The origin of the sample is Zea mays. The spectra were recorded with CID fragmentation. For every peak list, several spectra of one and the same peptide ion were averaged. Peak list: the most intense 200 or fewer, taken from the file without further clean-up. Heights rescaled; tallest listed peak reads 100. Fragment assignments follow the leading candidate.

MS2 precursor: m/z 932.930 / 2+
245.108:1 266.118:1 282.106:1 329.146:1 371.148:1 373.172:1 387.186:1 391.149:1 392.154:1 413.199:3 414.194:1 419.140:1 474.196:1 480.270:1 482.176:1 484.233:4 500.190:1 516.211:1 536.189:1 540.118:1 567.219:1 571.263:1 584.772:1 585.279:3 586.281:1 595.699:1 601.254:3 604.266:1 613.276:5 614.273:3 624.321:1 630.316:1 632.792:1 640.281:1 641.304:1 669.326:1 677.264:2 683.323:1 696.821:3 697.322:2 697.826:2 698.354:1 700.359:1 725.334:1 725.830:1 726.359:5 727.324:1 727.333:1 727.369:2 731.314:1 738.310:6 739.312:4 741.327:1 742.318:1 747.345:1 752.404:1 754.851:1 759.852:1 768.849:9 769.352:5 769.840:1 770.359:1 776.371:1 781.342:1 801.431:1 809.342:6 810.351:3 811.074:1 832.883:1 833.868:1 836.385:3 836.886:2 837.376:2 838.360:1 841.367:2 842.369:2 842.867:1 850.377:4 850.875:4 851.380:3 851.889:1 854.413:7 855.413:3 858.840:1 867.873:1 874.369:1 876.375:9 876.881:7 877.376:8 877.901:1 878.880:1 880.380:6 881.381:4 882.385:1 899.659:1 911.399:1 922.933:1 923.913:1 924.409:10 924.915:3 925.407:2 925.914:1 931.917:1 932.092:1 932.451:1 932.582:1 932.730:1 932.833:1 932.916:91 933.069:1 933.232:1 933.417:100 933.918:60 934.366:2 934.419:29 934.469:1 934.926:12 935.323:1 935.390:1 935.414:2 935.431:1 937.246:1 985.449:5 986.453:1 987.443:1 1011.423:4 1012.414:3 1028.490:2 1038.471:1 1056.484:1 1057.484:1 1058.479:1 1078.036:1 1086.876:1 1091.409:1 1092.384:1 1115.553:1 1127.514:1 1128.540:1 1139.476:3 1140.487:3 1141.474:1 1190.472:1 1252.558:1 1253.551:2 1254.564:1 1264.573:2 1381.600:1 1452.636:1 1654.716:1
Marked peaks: 266.12 is internal HQ | 329.15 is y2 | 371.15 is internal PSDA | 413.20 is b4 | 484.23 is b5 | 500.19 is internal PSDAE | 585.28 is a6 | 586.28 is a6 13C | 601.25 is y5 | 613.28 is b6 | 614.27 is b6 13C | 632.79 is b12^2 | 696.82 is b13^2 | 697.32 is b13^2 13C | 697.83 is b13^2 13C2 | 698.35 is a7 | 725.33 is b14^2 | 725.83 is b14^2 13C | 726.36 is b7 | 727.37 is b7 13C | 738.31 is y6 | 739.31 is y6 13C | 759.85 is b15-H2O^2 | 768.85 is b15^2 | 769.35 is b15^2 13C | 809.34 is y7 | 810.35 is y7 13C | 837.38 is b8-NH3 | 841.37 is b16-H2O^2 | 850.38 is b16^2 | 850.88 is b16^2 13C | 851.38 is b16^2 13C2 | 851.89 is b16^2 13C3 | 854.41 is b8 | 855.41 is b8 13C | 867.87 is y16-NH3^2 | 876.38 is y16^2 | 876.88 is y16^2 13C | 877.38 is y16^2 13C2 | 880.38 is y8 | 881.38 is y8 13C | 882.39 is y8 13C2 | 923.91 is p-H2O^2 | 924.41 is p-NH3^2 | 924.92 is p-NH3^2 13C | 925.41 is p-NH3^2 13C2 | 925.91 is p-NH3^2 13C3 | 932.92 is p^2 | 933.42 is p^2 13C | 933.92 is p^2 13C2 | 934.42 is p^2 13C3 | 985.45 is b9 | 986.45 is b9 13C | 987.44 is b9 13C2 | 1011.42 is y9 | 1012.41 is y9 13C | 1028.49 is a10 | 1038.47 is b10-H2O | 1056.48 is b10 | 1057.48 is b10 13C | 1058.48 is b10 13C2 | 1127.51 is b11 | 1139.48 is y10 | 1140.49 is y10 13C | 1141.47 is y10 13C2 | 1252.56 is y11 | 1253.55 is y11 13C | 1254.56 is y11 13C2 | 1264.57 is b12 | 1381.60 is y12 | 1452.64 is y13
Candidate: LPSDAELQMAAHQGSYF
Estimated confidence: 99%
Could also be: none
Intensity explained: 85%; Bonds covered: 14 of 16; Stretches of unproven order: P2-D4